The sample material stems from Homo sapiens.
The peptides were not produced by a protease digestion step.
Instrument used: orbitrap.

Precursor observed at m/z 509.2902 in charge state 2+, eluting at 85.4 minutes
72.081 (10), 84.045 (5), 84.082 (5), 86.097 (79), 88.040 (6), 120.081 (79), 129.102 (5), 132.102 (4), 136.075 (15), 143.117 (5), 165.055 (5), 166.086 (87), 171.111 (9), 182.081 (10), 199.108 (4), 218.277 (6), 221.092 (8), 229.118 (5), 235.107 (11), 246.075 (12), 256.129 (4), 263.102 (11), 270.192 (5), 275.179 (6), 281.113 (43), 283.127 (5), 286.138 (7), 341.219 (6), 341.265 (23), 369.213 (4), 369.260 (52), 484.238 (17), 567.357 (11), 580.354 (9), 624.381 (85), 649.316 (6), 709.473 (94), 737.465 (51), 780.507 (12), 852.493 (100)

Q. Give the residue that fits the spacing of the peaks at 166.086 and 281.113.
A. The step is 115.027; aspartate (D) has residue mass 115.027 and matches it.

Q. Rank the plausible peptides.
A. RLVPTGLDF (99%)

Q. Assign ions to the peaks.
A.
ion	m/z
V immonium	72.081
L/I immonium	86.097
D immonium	88.040
F immonium	120.081
internal GL-28	143.117
y1	166.086
internal GL	171.111
internal PT	199.108
internal LD	229.118
internal PTG	256.129
y2-18	263.102
b2	270.192
b5-18^2	275.179
y2	281.113
internal GLD	286.138
a3	341.265
internal PTGL	369.213
b3	369.260
internal PTGLD	484.238
b5	567.357
b6	624.381
y6	649.316
a7	709.473
b7	737.465
b8	852.493

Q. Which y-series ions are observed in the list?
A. y1, y2 and y6.

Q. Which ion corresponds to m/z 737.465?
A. The signal at m/z 737.465 corresponds to b7, namely the first 7 residues (RLVPTGL), charge 1+.